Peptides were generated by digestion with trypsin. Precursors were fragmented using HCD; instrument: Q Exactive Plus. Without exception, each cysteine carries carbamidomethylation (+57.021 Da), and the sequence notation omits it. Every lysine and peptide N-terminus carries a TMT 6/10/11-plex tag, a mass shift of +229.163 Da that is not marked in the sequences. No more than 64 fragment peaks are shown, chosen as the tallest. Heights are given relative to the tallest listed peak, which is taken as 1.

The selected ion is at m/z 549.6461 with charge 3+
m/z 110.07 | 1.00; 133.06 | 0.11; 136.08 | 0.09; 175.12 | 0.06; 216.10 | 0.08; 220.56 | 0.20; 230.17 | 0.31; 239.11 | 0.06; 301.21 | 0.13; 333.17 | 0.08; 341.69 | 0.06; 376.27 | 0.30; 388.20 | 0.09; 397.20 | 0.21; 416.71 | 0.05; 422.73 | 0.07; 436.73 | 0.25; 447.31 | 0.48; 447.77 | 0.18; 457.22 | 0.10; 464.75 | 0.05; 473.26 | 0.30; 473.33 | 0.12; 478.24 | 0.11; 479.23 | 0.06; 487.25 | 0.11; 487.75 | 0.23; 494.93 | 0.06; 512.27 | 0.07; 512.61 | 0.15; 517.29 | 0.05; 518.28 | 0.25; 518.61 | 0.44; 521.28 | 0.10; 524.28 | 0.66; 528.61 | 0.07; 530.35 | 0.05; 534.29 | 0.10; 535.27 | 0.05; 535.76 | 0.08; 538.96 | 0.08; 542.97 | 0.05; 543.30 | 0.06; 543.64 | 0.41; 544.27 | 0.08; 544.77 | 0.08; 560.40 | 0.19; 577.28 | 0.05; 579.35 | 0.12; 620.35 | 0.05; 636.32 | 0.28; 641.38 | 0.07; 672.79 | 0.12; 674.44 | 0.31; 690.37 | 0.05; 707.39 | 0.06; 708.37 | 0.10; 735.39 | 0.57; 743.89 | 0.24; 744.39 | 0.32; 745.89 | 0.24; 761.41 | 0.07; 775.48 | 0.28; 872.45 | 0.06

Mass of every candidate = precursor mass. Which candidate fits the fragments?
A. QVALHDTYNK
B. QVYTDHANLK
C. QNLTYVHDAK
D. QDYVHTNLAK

Answer: D, QDYVHTNLAK. The number of matched b and y ions is 1 for A, 4 for B, 3 for C and 12 for D.

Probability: 99%
Annotation:
- 110.07: immonium H
- 136.08: immonium Y
- 216.10: int TN
- 230.17: whole tag
- 239.11: int HT
- 376.27: y1
- 436.73: b5++
- 447.31: y2
- 447.77: y6-H2O++
- 473.26: b2
- 478.24: b6-H2O++
- 487.25: b6++
- 535.27: b7-H2O++
- 543.64: prec-H2O+++
- 544.27: b7++
- 544.77: b7++ iso1
- 560.40: y3
- 636.32: b3
- 674.44: y4
- 707.39: a4
- 735.39: b4
- 775.48: y5
- 872.45: b5